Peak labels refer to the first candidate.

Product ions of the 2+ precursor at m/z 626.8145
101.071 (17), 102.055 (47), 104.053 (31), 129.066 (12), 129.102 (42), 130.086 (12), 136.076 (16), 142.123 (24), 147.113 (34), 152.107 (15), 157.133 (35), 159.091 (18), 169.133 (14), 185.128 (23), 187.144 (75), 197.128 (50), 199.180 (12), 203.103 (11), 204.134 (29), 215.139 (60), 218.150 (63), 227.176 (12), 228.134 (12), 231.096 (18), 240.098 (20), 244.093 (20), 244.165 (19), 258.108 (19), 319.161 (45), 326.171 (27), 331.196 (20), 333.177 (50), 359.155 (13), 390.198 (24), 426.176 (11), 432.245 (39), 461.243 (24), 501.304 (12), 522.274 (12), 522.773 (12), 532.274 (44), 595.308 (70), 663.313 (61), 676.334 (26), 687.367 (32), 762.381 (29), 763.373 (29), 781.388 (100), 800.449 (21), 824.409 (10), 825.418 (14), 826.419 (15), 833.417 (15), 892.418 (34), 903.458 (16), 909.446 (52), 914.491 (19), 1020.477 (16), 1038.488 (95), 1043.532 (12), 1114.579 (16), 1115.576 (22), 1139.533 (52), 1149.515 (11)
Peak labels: 147.11 -> y1 | 218.15 -> y2 | 333.18 -> y3 | 432.25 -> y4 | 595.31 -> y5 | 781.39 -> y6 | 909.45 -> y7 | 1038.49 -> y8 | 1139.53 -> y9 | 215.14 -> b2 | 129.10 -> y1-H2O | 130.09 -> y1-NH3 | 763.37 -> y6-H2O | 892.42 -> y7-NH3 | 1020.48 -> y8-H2O | 197.13 -> b2-H2O | 326.17 -> b3-H2O | 187.14 -> a2 | 203.10 -> TE-CO internal | 231.10 -> TE internal | 240.10 -> EQ-H2O internal | 258.11 -> EQ internal | 359.16 -> TEQ internal | 101.07 -> Imm-Q | 102.06 -> Imm-E | 136.08 -> Imm-Y | 159.09 -> Imm-W
Matches:
1) LTEQWYVDAK - 99%
Modified residues: none | Precursor error: +0.7 ppm | Matched intensity: 58% | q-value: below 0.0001 | Order taken from the database: none

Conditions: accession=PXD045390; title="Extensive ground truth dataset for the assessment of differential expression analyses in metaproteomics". enzyme=trypsin. Peptides were fragmented with HCD and the spectra were recorded on Orbitrap Exploris 480.